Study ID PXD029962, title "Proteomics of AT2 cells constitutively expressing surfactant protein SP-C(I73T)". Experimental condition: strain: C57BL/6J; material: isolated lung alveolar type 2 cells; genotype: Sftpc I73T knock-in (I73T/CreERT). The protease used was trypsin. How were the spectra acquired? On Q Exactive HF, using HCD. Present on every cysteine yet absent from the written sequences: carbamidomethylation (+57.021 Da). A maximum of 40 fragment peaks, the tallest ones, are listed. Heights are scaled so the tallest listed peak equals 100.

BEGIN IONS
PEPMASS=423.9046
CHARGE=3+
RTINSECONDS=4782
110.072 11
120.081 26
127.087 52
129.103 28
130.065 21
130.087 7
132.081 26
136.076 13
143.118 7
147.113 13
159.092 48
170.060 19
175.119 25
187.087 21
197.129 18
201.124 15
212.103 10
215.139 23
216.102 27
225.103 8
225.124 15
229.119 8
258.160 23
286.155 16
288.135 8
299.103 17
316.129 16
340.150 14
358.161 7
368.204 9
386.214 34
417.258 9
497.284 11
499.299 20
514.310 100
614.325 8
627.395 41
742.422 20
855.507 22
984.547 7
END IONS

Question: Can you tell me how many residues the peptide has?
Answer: 10 residues long.

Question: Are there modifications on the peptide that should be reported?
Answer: No, there is none to report.

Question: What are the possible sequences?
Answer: VWELDLPNRK
Conf.: confident

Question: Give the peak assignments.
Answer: y1-H2O at 129.103; y1-NH3 at 130.087; y1 at 147.113; immonium W at 159.092; a2 at 258.160; b2 at 286.155; internal-ELD-H2O at 340.150; internal-ELD at 358.161; internal-PNR at 368.204; y3 at 417.258; y4-NH3 at 497.284; y4 at 514.310; y5 at 627.395; y6 at 742.422; y7 at 855.507; y8 at 984.547